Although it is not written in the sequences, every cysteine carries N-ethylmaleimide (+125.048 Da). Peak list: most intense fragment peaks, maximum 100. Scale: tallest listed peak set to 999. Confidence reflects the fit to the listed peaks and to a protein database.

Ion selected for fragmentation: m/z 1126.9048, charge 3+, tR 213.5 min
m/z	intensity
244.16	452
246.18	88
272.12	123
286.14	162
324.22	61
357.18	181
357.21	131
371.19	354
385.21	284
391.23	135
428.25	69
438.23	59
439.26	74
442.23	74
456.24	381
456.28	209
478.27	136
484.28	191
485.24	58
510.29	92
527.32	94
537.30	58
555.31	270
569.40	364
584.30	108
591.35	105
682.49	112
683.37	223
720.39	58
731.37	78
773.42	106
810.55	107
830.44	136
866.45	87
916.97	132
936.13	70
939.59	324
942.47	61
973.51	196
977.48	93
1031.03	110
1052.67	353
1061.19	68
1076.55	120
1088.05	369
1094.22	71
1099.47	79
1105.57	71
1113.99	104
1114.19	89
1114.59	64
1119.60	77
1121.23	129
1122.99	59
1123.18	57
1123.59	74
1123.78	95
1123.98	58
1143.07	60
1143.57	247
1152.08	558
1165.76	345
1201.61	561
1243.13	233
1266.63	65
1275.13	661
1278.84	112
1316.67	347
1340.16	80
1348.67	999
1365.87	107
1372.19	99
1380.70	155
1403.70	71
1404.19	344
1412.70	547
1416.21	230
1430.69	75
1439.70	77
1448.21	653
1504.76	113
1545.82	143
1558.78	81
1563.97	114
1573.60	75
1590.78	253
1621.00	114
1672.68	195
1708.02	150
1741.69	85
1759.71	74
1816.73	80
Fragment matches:
y2+ +PK: 244.16
y3+ +F: 391.23
y4+ +S: 478.27
y5+ +L: 591.35
y6+ +E: 720.39
y13+: 1545.82
y13++: 773.42
y15++ +AD: 866.45
y16++ +T: 916.97
y17++ +L: 973.51
y18++ +D: 1031.03
y19++ +N: 1088.05
y20++ +Q: 1152.08
y21++ +V: 1201.61
y22++ +M(ox): 1275.13
y23++ +F: 1348.67
y24++ +Q: 1412.70
y25++ +A: 1448.21
y26++ +L: 1504.76
y28++ +GD: 1590.78
b4+: 371.19
b5+ +L: 484.28
b6+ +A: 555.31
b7+ +Q: 683.37
b8+ +F: 830.44
b9+ +M(ox): 977.48
b10+ +V: 1076.55
y20-H2O++: 1143.07
y20-NH3++: 1143.57
y22-CH4SO++: 1243.13
y22-NH3++: 1266.63
y23-CH4SO++: 1316.67
y23-NH3++: 1340.16
y24-CH4SO++: 1380.70
y24-H2O++: 1403.70
y24-NH3++: 1404.19
y25-CH4SO++: 1416.21
y25-NH3++: 1439.70
y28-CH4SO++: 1558.78
b6-H2O+: 537.30
a6+: 527.32
precursor-CH4SO+++: 1105.57
precursor-NH3+++: 1121.23
internal GDLA: 357.18
internal VGDL: 385.21
Ranking:
- VVGDLAQFM(ox)VQNDLTADQVLERAEELSFPK | 99%
Formula: C148H236N38O50S
Monoisotopic mass: 3377.6813 Da
Precursor error: +3.3 ppm
Backbone bonds with an ion: 19 of 29
Measured neutral mass: 3377.693 Da
Stretches of unproven order: G3-D4, A16-D17, Q18-E24, P29-K30

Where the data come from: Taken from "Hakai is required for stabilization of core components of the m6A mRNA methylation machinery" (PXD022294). Sample: Drosophila melanogaster. Experimental condition: strain: S2R+; material: cells; genotype: control knockdown (lacZ dsRNA). Digestion: trypsin. The spectra come from Q Exactive Plus, and fragmentation was by HCD.